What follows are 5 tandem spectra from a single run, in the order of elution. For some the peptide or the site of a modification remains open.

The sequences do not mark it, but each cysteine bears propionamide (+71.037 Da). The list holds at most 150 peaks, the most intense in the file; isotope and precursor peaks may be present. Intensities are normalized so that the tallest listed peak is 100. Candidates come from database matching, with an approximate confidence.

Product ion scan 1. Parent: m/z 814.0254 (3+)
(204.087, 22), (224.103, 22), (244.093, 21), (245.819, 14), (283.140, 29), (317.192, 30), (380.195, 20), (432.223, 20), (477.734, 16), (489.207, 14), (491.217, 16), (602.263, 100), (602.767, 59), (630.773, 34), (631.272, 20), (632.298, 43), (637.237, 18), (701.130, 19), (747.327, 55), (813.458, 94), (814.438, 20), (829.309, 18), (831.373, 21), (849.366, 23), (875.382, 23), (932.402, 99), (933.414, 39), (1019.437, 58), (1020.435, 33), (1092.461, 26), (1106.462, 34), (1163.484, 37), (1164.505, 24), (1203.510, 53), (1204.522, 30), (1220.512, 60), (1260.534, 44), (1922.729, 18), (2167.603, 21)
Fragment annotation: nothing assigned
Sequence: unidentified

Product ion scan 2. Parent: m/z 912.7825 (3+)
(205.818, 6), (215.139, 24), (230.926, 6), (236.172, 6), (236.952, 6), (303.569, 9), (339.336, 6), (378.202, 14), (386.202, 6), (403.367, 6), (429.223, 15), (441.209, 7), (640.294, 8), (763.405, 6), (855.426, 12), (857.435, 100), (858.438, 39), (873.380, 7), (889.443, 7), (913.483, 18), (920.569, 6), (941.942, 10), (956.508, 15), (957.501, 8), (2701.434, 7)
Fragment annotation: 857.44 = y7, 429.22 = y7^2+, 956.51 = y8, 858.44 = y7 M+1
Sequence: AINGQHSLFCLGFGFDVSYAFLEK isolated at M+2
Posterior probability: 40%
Lower-ranked matches: AIN(+0.98)GQHSLFCLGFGFDVSYAFLEK isolated at M+1, probability 20%

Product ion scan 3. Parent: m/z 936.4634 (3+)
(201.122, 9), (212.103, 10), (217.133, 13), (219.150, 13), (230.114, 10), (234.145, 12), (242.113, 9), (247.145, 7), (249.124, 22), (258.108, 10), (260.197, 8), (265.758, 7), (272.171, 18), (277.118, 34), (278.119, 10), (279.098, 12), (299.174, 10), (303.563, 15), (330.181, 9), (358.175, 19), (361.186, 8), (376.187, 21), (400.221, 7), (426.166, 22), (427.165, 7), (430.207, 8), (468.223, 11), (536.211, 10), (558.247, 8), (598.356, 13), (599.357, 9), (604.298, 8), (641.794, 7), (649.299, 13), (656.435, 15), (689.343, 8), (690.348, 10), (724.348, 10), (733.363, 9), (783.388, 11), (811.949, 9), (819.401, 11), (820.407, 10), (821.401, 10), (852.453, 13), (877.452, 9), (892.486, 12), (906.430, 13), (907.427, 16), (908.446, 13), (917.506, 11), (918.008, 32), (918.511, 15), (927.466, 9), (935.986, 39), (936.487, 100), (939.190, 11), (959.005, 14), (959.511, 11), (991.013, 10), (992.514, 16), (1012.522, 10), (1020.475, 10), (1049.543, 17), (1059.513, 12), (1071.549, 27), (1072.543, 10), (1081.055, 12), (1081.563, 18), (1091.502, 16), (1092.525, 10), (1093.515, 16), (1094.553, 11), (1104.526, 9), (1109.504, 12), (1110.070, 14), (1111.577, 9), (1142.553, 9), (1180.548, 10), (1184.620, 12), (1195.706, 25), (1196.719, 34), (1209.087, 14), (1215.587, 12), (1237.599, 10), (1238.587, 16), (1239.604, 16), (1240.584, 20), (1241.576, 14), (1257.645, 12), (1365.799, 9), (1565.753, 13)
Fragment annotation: 260.20 = y2, 656.44 = y6, 1195.71 = y11, 598.36 = y11^2+, 1365.80 = y13, 918.01 = y18^2+, 277.12 = b2, 376.19 = b3, 1180.55 = b21^2+, 358.18 = b3-18, 249.12 = a2, 258.11 = internal-AGQ(+0.98), 278.12 = b2 M+1, 918.51 = y18^2+ M+1, 1196.72 = y11 M+1
Sequence: EFVFWDM(+15.99)PDAGQ(+0.98)GLPAQDKPLSVLK isolated at M+2
Posterior probability: 75%
Lower-ranked matches: EFVFWDM(+15.99)PDAGQGLPAQDKPLSVLK isolated at M+3, probability 10%

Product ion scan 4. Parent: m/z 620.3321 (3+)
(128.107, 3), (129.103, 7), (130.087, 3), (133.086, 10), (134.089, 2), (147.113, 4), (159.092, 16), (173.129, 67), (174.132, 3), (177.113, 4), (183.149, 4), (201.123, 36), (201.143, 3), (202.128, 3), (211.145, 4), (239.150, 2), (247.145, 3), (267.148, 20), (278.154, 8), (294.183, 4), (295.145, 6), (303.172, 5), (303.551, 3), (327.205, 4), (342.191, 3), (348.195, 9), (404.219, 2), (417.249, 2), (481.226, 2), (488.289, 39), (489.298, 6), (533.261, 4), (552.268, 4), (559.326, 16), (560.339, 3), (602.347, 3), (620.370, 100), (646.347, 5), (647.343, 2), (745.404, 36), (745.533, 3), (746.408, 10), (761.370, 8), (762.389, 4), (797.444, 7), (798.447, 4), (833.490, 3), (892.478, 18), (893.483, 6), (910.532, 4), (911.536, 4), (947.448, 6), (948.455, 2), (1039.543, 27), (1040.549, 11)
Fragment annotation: 147.11 = y1, 404.22 = y4, 533.26 = y5, 646.35 = y6, 761.37 = y7, 947.45 = y8, 797.44 = b7, 910.53 = b8, 129.10 = y1-18, 130.09 = y1-17, 201.12 = y2-17, 159.09 = imm W, 202.13 = y2-17 M+1, 798.45 = b7 M+1, 911.54 = b8 M+1, 948.46 = y8 M+1
Sequence: KPLTLEDIWDIEDAAK isolated at M+2
Posterior probability: 90%

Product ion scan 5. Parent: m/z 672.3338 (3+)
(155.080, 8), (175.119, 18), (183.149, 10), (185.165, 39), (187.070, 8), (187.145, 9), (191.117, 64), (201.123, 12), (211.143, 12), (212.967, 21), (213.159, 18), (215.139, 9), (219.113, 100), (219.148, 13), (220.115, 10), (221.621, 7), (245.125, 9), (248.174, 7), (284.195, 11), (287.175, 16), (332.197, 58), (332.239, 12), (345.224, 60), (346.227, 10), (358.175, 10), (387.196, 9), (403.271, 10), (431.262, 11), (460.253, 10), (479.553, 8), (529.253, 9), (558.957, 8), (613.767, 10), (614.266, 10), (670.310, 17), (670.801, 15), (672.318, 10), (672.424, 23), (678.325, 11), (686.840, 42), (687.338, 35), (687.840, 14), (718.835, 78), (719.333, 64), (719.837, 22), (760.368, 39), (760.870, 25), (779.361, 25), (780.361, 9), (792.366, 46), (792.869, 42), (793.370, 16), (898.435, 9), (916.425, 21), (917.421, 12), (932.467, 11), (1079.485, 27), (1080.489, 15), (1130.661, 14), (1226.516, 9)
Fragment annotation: 332.20 = y3, 431.26 = y4, 215.14 = b2, 187.15 = a2
Sequence: TLSVFDSNEDITNFVQGK isolated at M+1
Posterior probability: 50%

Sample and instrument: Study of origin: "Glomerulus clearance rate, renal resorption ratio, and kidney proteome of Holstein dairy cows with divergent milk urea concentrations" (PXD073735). organism=Bos taurus. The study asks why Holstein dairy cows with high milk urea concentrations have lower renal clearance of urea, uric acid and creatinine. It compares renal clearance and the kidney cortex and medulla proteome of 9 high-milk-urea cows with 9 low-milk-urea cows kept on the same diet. Experimental condition: strain: German Holstein; material: kidney cortex and medulla; medium: total mixed ration, 15% crude protein. The digest was prepared with trypsin. Instrument for these spectra: Q Exactive HF.